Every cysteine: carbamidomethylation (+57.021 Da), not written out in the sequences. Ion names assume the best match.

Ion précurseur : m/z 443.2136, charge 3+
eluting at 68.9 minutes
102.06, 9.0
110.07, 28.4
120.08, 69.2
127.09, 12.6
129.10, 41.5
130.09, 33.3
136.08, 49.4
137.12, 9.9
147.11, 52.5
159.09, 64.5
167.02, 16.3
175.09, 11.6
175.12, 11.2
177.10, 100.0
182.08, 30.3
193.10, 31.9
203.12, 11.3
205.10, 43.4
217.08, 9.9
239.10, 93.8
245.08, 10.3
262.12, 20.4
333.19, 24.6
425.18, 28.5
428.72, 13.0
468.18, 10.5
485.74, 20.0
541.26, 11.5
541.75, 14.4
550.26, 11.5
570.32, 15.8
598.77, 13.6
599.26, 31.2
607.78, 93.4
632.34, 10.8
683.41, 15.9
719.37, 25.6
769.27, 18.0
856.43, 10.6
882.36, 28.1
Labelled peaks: {"147.11": "y1", "333.19": "y2", "632.34": "y5", "719.37": "y6", "856.43": "y7", "428.72": "y7^2+", "485.74": "y8^2+", "550.26": "y9^2+", "607.78": "y10^2+", "882.36": "b8", "129.10": "y1-18", "130.09": "y1-17", "541.26": "y9-18^2+", "541.75": "y9-17^2+", "598.77": "y10-18^2+", "599.26": "y10-17^2+", "217.08": "internal N[Deamidated]E-28", "245.08": "internal N[Deamidated]E", "102.06": "immonium E", "110.07": "immonium H", "159.09": "immonium W"}
Hits:
#1 LN[Deamidated]ENHSGELWK	99%
Modifications: deamidation on N2
Chemical formula: C58H86N16O20
Theoretical neutral mass: 1326.6204 Da
Error: -1.1 ppm
Explained intensity: 48%
Bond coverage: 9 of 10
From protein: Scaffold protein ILK (ILK, Q13418)
Residues: 199-209
Taxon: Homo sapiens
Measured neutral mass: 1326.619 Da
Residues whose order the peaks leave open: G7-E8

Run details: Source species: Homo sapiens. The sample: material: prostate tissue, FFPE radical prostatectomy; method: Super-SILAC spike-in standard, Q Exactive; extract: whole cell protein extract, FASP digest, SAX fractionation. The peptides come from proteins digested with trypsin. The experiment used HCD for fragmentation.